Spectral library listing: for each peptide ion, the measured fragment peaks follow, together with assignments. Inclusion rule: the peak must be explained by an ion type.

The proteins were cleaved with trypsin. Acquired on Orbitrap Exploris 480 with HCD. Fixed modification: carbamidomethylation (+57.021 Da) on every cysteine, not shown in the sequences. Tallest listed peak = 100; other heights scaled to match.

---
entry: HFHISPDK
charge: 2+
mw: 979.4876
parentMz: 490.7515
mz_array: [110.071, 120.081, 129.102, 130.086, 147.113, 213.087, 223.155, 251.150, 257.139, 285.134, 338.181, 348.686, 359.192, 404.184, 422.195, 446.224, 481.740, 485.252, 535.275, 559.308, 604.298, 622.307, 696.367, 834.382, 843.435]
intensity_array: [77, 44, 100, 35, 55, 9, 6, 9, 32, 44, 9, 5, 31, 22, 10, 30, 9, 15, 7, 11, 8, 12, 38, 10, 25]
assignment: ["immonium H", "immonium F", "y1-H2O", "y1-NH3", "y1", "internal PD", "internal HI-CO", "internal HI", "a2", "b2", "internal HIS", "y6++", "y3", "b3-H2O", "b3", "y4", "prec-H2O++", "internal FHIS", "b4", "y5", "b5-H2O", "b5", "y6", "b7", "y7"]
Confidence: confident, 99%

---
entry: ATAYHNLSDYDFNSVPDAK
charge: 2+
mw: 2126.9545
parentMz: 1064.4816
mz_array: [110.071, 129.102, 147.112, 213.086, 218.149, 226.118, 284.124, 333.176, 412.218, 430.229, 516.255, 529.298, 544.250, 616.329, 658.293, 730.374, 771.376, 791.332, 800.336, 858.407, 861.391, 877.439, 942.923, 973.435, 978.439, 992.470, 1055.485, 1055.973, 1136.498, 1155.523, 1251.527, 1270.554, 1357.589, 1398.599, 1470.673, 1512.638, 1581.656, 1584.715, 1599.669, 1670.744, 1680.737, 1698.746, 1721.780, 1910.821]
intensity_array: [9, 5, 5, 4, 32, 8, 8, 3, 7, 100, 8, 5, 13, 5, 13, 4, 14, 6, 4, 5, 15, 8, 5, 9, 3, 4, 17, 22, 6, 8, 10, 4, 14, 5, 8, 5, 5, 12, 6, 4, 17, 18, 4, 3]
assignment: ["immonium H", "y1-H2O", "y1", "internal PD", "y2", "b3-H2O", "internal PDA", "y3", "y4-H2O", "y4", "a5", "y5", "b5", "y6", "b6", "y7", "b7", "b14-H2O++", "b14++", "b8", "y15++", "y8", "y16++", "b9", "y17++", "y9", "prec-H2O++", "prec-NH3++", "b10", "y10", "b11", "y11", "y12", "b12", "y13", "b13", "b14-H2O", "y14", "b14", "a15", "b15-H2O", "b15", "y15", "b17"]
Confidence: confident, 99%

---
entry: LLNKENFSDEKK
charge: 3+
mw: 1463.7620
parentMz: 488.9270
mz_array: [102.055, 120.081, 129.102, 130.086, 147.113, 199.180, 227.175, 240.134, 243.145, 258.144, 275.207, 404.252, 483.249, 519.274, 562.782, 606.309, 610.797, 611.292, 619.804, 667.342, 667.835, 676.346, 712.399, 753.379, 867.417, 978.457, 996.464]
intensity_array: [14, 31, 100, 22, 40, 51, 13, 7, 7, 5, 13, 7, 9, 8, 12, 16, 5, 23, 56, 5, 12, 40, 8, 8, 12, 5, 20]
assignment: ["immonium E", "immonium F", "y1-H2O", "y1-NH3", "y1", "a2", "b2", "internal KE-H2O", "internal NK", "internal KE", "y2", "y3", "prec-NH3+++", "y4", "y9++", "y5", "y10-H2O++", "y10-NH3++", "y10++", "y11-H2O++", "y11-NH3++", "y11++", "b6", "y6", "y7", "y8-H2O", "y8"]
Confidence: confident, 99%